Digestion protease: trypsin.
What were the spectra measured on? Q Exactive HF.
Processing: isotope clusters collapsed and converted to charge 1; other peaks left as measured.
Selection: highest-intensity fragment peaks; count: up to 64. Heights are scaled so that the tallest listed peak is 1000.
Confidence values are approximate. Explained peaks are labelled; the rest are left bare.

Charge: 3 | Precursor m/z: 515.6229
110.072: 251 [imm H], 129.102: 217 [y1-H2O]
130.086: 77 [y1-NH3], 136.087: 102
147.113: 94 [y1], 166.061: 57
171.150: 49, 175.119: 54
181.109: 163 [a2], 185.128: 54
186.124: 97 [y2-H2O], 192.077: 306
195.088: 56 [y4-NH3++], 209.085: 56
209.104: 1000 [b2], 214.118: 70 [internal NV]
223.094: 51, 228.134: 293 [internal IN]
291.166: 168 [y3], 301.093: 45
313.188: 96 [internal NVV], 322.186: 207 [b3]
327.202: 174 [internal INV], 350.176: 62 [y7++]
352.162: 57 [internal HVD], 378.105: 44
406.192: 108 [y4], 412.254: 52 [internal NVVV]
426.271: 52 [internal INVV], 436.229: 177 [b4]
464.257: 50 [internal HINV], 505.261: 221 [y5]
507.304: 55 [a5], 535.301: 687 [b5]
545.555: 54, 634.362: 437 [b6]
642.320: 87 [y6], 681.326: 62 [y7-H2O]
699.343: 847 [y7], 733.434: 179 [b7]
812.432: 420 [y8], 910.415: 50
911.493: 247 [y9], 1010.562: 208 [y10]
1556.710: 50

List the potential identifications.
AHINVVVIGHVDSGK
Reliability: 99%
Other candidates: none

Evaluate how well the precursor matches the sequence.
Calc. m/z 515.6230, error -0.1 ppm.

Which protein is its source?
Elongation factor 1-alpha (BJF96_g9814, A0AA44WCG4), residues 7 to 21; it is shared, with other genes numbering 1.

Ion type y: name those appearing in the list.
y1, y3, y4, y5, y6, y7, y8, y9 and y10.